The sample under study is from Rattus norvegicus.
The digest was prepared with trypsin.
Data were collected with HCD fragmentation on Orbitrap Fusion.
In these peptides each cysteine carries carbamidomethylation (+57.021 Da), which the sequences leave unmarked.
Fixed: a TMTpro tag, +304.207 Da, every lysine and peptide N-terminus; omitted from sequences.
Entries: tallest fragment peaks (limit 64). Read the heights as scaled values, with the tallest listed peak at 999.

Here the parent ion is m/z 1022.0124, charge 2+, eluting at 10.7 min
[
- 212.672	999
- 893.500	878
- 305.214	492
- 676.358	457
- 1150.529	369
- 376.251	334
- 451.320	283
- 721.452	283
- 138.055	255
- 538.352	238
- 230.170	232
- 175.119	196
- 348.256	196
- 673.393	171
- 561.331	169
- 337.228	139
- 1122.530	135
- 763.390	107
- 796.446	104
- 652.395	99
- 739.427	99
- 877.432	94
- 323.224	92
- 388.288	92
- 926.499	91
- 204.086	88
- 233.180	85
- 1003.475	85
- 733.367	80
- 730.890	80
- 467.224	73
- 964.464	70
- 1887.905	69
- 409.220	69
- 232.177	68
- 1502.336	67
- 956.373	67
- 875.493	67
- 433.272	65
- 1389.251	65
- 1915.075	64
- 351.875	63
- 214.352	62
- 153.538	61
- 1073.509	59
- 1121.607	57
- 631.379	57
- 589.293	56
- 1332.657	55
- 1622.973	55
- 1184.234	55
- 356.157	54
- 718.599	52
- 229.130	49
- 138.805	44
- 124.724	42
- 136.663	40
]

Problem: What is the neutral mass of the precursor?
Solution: 2042.010 Da, the result of (m/z minus 1.00728) times 2.

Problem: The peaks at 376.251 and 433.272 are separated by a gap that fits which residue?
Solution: A residue mass of 57.021, that of glycine (G), matches the observed gap of 57.021.

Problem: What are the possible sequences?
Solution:
#1 AGQDSGGSGEPGSNSK (99%)

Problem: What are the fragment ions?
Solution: 305.214 tag ion; 348.256 a(1); 356.157 internal PGSN; 376.251 b(1); 433.272 b(2); 451.320 y(1); 538.352 y(2); 561.331 b(3); 652.395 y(3); 676.358 b(4); 739.427 y(4); 763.390 b(5); 796.446 y(5); 875.493 y(6)-H2O; 877.432 b(7); 893.500 y(6); 964.464 b(8); 1003.475 b(9)-H2O; 1122.530 a(10); 1150.529 b(10)

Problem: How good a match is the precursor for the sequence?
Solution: Against the calculated m/z of 1022.0154, the error is -2.9 ppm.